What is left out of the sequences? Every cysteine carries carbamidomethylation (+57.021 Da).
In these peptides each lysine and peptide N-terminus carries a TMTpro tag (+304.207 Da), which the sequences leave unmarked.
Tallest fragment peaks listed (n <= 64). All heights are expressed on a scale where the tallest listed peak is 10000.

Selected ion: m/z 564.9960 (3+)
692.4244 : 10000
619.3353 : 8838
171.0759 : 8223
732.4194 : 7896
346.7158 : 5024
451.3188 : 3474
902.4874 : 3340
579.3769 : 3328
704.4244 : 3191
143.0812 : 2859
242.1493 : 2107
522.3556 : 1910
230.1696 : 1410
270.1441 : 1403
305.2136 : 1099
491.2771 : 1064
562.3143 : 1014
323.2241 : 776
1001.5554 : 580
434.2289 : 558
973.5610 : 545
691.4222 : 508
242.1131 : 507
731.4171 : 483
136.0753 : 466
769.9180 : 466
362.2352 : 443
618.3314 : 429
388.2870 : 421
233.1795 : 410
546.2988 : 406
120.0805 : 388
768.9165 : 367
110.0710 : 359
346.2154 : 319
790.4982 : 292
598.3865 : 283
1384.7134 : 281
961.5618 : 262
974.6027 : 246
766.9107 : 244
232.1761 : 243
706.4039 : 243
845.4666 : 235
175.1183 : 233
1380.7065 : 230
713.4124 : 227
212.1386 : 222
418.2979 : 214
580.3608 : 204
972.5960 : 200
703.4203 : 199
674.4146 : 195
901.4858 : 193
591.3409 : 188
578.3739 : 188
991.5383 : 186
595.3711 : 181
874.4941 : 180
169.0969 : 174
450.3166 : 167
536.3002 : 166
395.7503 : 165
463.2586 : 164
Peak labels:
internal P(ox)G-CO	143.0812
internal P(ox)G	171.0759
internal P(ox)GA	242.1131
internal AGI	242.1493
internal P(ox)GV	270.1441
tag ion	305.2136
y4 2+	346.7158
b1	362.2352
y1	451.3188
b2	491.2771
y2	522.3556
b3	562.3143
y3	579.3769
a4	591.3409
b4	619.3353
y4-H2O	674.4146
y4	692.4244
a5	704.4244
b5	732.4194
b6	845.4666
a7	874.4941
b7	902.4874
y7	961.5618
a8	973.5610
b8	1001.5554
Hits:
* GEAGIP(ox)GVP(ox)GAK	0.75
* something unlisted	0.25

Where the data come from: Organism of origin: Homo sapiens. The protease here was trypsin. The instrument was Orbitrap Exploris 480, and the fragmentation method was HCD.